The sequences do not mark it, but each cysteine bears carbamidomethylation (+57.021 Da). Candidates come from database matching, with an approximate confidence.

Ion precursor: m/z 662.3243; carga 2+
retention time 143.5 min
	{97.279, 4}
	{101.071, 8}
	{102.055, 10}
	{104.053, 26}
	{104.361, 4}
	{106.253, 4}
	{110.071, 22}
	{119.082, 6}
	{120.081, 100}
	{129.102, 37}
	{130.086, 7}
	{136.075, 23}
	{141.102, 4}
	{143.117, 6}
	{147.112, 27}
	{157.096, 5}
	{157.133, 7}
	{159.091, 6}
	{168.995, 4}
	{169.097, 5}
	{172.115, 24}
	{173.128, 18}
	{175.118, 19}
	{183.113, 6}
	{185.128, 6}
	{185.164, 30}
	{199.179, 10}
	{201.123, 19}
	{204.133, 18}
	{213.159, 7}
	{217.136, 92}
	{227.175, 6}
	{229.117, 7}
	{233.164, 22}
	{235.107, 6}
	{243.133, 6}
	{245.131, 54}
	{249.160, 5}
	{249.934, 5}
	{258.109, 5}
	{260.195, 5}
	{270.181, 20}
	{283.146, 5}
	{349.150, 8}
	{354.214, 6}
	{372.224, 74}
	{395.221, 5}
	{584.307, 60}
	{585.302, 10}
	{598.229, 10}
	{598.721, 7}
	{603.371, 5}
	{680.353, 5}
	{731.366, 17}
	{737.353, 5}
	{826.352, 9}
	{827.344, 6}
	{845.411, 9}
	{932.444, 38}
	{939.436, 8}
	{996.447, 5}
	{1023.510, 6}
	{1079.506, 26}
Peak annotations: 104.053 -> M immonium | 120.081 -> F immonium | 129.102 -> y1-18 | 130.086 -> y1-17 | 141.102 -> PA-28 internal | 147.112 -> y1 | 169.097 -> PA internal | 204.133 -> y2 | 217.136 -> a2 | 235.107 -> FS internal | 245.131 -> b2 | 349.150 -> FSN internal | 354.214 -> y4-18 | 372.224 -> y4 | 584.307 -> y6 | 731.366 -> y7 | 845.411 -> y8 | 932.444 -> y9 | 1079.506 -> y10
Leading candidate: MLFSNFPDPAGK
Match probability: 0.99
Modified residues: none
Formula: C61H90N14O17S
Calculated monoisotopic mass: 1322.6329 Da
Precursor error: +0.9 ppm
Share of listed intensity explained: 60%
Protein match: Chitobiosyldiphosphodolichol beta-mannosyltransferase (ALG1, Q9BT22)
Protein's organism: Homo sapiens
Observed mass: 1322.634 Da
Stretches of unproven order: M1-L2, P7-D8, P9-A10

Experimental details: The sample material stems from Homo sapiens. Sample conditions: strain: K562; treatment: none (nuclear proteome); extract: nuclear extract, FASP digest; method: label-free, SAX fractionation; fraction: SAX pH 6. The experiment used HCD for fragmentation.